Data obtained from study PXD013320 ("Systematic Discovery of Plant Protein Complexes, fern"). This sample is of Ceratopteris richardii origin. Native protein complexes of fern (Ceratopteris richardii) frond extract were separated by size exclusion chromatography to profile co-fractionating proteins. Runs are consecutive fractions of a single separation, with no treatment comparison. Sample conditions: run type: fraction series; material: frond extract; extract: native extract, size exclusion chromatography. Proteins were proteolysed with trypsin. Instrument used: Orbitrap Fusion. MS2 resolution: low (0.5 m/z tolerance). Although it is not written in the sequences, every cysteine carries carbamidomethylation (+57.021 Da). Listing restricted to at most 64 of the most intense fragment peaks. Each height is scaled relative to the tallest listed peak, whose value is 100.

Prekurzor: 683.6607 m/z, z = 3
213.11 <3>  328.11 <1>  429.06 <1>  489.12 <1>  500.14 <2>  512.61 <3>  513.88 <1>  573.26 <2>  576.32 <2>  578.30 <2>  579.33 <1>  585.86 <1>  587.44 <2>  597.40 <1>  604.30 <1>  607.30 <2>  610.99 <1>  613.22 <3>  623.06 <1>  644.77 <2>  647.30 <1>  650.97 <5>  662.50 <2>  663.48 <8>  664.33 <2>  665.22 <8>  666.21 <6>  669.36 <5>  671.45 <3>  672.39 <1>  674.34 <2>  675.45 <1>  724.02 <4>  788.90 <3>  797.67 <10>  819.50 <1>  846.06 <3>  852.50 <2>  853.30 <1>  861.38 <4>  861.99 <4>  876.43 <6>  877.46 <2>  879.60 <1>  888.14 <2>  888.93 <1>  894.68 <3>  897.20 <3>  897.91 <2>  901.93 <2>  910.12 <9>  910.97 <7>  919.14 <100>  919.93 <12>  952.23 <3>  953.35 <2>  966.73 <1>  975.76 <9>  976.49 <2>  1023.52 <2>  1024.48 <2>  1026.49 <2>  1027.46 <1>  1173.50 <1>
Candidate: no peptide assigned
Neutral mass: 2047.960 Da